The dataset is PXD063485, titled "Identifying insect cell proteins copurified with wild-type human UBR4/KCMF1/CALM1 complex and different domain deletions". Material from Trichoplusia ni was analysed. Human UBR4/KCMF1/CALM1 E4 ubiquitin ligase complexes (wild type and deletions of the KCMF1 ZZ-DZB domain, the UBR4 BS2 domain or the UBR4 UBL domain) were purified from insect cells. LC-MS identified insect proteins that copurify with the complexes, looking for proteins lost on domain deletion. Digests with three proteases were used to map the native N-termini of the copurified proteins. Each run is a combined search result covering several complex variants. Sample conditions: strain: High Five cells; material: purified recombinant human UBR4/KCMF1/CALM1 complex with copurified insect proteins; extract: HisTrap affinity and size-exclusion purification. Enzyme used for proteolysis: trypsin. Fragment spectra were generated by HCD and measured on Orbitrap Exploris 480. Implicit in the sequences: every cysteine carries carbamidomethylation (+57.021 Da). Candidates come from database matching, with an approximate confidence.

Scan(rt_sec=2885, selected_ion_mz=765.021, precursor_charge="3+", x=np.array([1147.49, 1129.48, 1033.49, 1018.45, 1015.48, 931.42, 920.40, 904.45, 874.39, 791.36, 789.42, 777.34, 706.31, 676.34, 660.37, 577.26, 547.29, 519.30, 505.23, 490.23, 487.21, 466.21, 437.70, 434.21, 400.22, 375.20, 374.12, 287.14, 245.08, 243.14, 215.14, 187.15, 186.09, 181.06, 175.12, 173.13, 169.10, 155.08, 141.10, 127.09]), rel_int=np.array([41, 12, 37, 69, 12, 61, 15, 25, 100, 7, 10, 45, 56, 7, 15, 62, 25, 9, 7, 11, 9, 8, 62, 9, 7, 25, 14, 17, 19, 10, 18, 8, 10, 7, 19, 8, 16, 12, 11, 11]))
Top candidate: ITGQFIEDEIESGPAESDAER
Assignment confidence: 0.99
PTMs: none; Elemental formula: C96H149N25O40; Theoretical neutral mass: 2292.0394 Da; Matched intensity: 95%; Backbone bonds with an ion: 17 of 20; Source protein: Lon protease homolog, mitochondrial (LOC113493795, A0A7E5VH26); Taxon: Trichoplusia ni; Observed mass: 2292.041 Da
Ion assignments:
- 175.12: y1
- 375.20: y3
- 490.23: y4
- 577.26: y5
- 706.31: y6
- 777.34: y7
- 874.39: y8
- 437.70: y8^2
- 931.42: y9
- 466.21: y9^2
- 1018.45: y10
- 1147.49: y11
- 215.14: b2
- 400.22: b4
- 547.29: b5
- 660.37: b6
- 789.42: b7
- 904.45: b8
- 1033.49: b9
- 287.14: y2-NH3
- 1129.48: y11-H2O
- 1015.48: b9-H2O
- 187.15: a2
- 519.30: a5
- 127.09: internal GP-CO
- 141.10: internal PA-CO
- 155.08: internal GP
- 169.10: internal PA
- 186.09: internal GQ
- 243.14: internal IE
- 245.08: internal ED
- 374.12: internal EDE
- 434.21: internal TGQF
- 487.21: internal IEDE
- 505.23: internal FIED